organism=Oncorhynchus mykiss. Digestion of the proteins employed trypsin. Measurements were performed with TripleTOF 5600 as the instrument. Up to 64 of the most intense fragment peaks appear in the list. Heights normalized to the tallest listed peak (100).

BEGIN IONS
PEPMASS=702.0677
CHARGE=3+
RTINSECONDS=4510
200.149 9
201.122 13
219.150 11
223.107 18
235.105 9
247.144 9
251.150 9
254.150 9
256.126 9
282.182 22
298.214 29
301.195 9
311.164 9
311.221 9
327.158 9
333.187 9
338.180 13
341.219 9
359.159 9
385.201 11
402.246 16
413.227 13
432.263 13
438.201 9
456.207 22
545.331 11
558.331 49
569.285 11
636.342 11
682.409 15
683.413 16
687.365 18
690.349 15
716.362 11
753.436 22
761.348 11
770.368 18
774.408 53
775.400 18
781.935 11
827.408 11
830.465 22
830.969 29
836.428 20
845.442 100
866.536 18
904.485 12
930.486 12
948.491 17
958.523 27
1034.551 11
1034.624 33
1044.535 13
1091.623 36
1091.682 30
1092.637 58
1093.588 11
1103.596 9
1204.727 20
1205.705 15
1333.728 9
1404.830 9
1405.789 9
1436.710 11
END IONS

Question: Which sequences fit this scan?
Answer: {"VVVFPSAAELGPALAHLVASR": "secure, 99%"}

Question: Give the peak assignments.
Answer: y3 = 333.19; y4 = 432.26; y5 = 545.33; y6 = 682.41; y7 = 753.44; y8 = 866.54; y10 = 1034.62; y11 = 1091.62; y12 = 1204.73; y16^2 = 781.94; y17^2 = 830.47; b3 = 298.21; b14-18 = 1333.73; internal PAL = 282.18; internal SAAE = 359.16; internal PSAAE = 456.21; y17^2 isotope = 830.97